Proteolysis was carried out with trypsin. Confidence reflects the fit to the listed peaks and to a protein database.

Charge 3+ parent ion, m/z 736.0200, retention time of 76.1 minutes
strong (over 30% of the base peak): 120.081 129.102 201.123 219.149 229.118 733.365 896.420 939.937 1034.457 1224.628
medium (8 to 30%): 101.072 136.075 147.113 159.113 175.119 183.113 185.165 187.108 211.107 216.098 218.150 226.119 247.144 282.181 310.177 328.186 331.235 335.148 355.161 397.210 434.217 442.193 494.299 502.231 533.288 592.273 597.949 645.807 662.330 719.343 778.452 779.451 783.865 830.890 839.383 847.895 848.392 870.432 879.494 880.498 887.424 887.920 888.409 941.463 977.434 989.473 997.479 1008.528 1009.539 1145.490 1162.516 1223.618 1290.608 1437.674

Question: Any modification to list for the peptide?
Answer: Yes, the following: carbamidomethylation on C18.

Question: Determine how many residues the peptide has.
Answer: Number of residues: 19.

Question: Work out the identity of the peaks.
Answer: 175.119 -> y1 +R | 335.148 -> y2 +C(cam) | 434.217 -> y3 +V | 533.288 -> y4 +V | 662.330 -> y5 +E | 733.365 -> y6 +A | 848.392 -> y7 +D | 977.434 -> y8 +E | 1034.457 -> y9 +G | 1162.516 -> y10 +Q | 1290.608 -> y11 +K | 645.807 -> y11^2 | 1437.674 -> y12 +F | 719.343 -> y12^2 | 783.865 -> y13^2 +E | 847.895 -> y14^2 +Q | 896.420 -> y15^2 +P | 939.937 -> y16^2 +S | 989.473 -> y17^2 +V | 229.118 -> b2 +EV | 328.186 -> b3 +V | 1145.490 -> y10-17 | 839.383 -> y14-17^2 | 211.107 -> b2-18 | 310.177 -> b3-18 | 397.210 -> b4-18 | 201.123 -> a2 | 159.113 -> internal VS-28 | 187.108 -> internal VS | 226.119 -> internal PQ | 355.161 -> internal PQE | 442.193 -> internal SPQE | 502.231 -> internal PQEF | 101.072 -> Q immonium | 120.081 -> F immonium

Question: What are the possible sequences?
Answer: {"EVVSPQEFKQGEDAEVVC(cam)R": "99%"}

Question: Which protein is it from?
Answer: Neural cell adhesion molecule 2 (Ncam2, O35136), residues 119 to 137.

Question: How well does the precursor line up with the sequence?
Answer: The error is +0.4 ppm relative to the theoretical m/z of 736.0197.

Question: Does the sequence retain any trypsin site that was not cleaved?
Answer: 1 missed: after K9.

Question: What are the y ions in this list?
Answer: y1, y2, y3, y4, y5, y6, y7, y8, y9, y10, y11, y12, y13, y14, y15, y16 and y17.